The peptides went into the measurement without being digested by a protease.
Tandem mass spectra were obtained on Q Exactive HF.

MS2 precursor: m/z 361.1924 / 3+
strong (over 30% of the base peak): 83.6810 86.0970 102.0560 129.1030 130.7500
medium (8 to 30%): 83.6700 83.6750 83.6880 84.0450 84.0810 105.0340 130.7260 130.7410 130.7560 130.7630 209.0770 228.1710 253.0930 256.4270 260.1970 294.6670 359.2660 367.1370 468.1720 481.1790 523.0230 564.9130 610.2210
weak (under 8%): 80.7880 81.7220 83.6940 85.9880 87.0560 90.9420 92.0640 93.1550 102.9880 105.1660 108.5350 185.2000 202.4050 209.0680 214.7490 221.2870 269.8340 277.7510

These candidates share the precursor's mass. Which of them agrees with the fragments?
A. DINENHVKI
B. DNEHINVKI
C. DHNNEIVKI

C: DHNNEIVKI.

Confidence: near certain, 99%
Identified fragments: immonium L/I = 86.0970 | immonium E = 102.0560 | immonium E-18 = 84.0450 | b2 = 253.0930 | y3 = 359.2660 | b4 = 481.1790 | y2 = 260.1970 | immonium K-17 = 84.0810 | b5 = 610.2210 | b3 = 367.1370 | immonium N = 87.0560